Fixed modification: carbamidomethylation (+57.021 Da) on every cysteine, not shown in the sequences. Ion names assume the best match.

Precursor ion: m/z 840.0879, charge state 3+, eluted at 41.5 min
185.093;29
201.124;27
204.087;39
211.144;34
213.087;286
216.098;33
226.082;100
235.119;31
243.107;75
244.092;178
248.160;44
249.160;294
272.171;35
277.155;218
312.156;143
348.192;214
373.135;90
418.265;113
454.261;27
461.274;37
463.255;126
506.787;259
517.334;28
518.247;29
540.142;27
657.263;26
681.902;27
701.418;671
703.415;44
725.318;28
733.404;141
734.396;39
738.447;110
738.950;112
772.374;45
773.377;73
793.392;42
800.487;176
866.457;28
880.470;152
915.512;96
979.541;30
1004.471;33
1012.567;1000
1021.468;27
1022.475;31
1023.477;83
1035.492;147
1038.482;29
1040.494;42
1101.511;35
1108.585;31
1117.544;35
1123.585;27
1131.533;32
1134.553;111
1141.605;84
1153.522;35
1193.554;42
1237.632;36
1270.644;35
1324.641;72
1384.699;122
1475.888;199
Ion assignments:
y2 +TK	248.160
y4 +GL	418.265
y5 +V	517.334
y7 +PS	701.418
y8 +V	800.487
y9 +D	915.512
y10 +P	1012.567
y10^2+	506.787
y11 +E	1141.605
y12 +E	1270.644
y13 +N	1384.699
b2 +YI	277.155
b3 +A	348.192
b4 +L	461.274
b7 +SNM	793.392
b9 +NQ	1035.492
b10 +V	1134.553
y4-17^2+	201.124
b10-17	1117.544
a2	249.160
PS internal	185.093
PD internal	213.087
NE-28 internal	216.098
NE-18 internal	226.082
NQ internal	243.107
NE internal	244.092
PDV internal	312.156
NEE internal	373.135
First choice: YIALSNMNQVNEEPDVPSVGLTK (confident)
Modified residues: none | Elemental formula: C109H176N28O38S | Monoisotopic mass: 2517.2421 Da | Precursor error: -0.1 ppm | Share of listed intensity explained: 71% | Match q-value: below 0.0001 | Organism: Nezara viridula | Precursor neutral mass: 2517.242 Da | Order not shown by the fragments: Y1-I2, S5-M7, N8-Q9, P17-S18, G20-L21, T22-K23

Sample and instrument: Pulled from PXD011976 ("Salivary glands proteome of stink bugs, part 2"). Material from Nezara viridula was analysed. Recorded for this sample: material: salivary glands; sex and stage: mature female; extract: soluble protein extract, trypsin digest. Proteins were subjected to digestion with trypsin. The peptides were measured on Q Exactive Plus.